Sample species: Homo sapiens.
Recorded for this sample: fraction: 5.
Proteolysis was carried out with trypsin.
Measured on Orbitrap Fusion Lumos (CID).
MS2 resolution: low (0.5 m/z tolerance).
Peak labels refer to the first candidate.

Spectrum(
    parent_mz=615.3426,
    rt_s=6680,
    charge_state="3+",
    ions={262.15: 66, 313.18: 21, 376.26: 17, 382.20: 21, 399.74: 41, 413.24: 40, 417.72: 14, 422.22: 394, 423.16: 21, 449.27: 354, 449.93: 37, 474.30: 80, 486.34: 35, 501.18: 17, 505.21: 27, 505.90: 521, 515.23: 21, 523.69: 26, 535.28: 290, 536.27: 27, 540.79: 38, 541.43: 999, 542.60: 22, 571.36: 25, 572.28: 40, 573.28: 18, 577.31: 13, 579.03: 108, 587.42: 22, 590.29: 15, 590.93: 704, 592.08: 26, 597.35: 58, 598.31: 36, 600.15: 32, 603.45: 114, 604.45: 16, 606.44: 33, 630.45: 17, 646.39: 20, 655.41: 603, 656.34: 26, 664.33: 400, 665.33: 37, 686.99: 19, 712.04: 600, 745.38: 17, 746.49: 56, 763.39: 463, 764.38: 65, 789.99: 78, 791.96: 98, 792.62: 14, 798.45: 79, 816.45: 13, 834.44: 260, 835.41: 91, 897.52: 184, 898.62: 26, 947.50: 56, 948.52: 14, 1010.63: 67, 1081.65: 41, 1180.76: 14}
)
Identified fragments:
262.15 → y2 +SR
422.22 → y3 +C(cam)
535.28 → y4 +L
664.33 → y5 +E
763.39 → y6 +V
382.20 → y6++
834.44 → y7 +A
947.50 → y8 +L
474.30 → y8++
798.45 → b6
897.52 → b7 +V
449.27 → b7++
1010.63 → b8 +L
505.90 → b8++
1081.65 → b9 +A
541.43 → b9++
1180.76 → b10 +V
590.93 → b10++
655.41 → b11++ +E
712.04 → b12++ +L
791.96 → b13++ +C(cam)
423.16 → y3 isotope
536.27 → y4 isotope
665.33 → y5 isotope
764.38 → y6 isotope
835.41 → y7 isotope
898.62 → b7 isotope
948.52 → y8 isotope
Candidate: (tmt)-ELTGPAVLAVELC(cam)SR, very strong
Theoretical neutral mass: 1843.0076 Da
Mass error: -0.9 ppm
Bond coverage: 8 of 14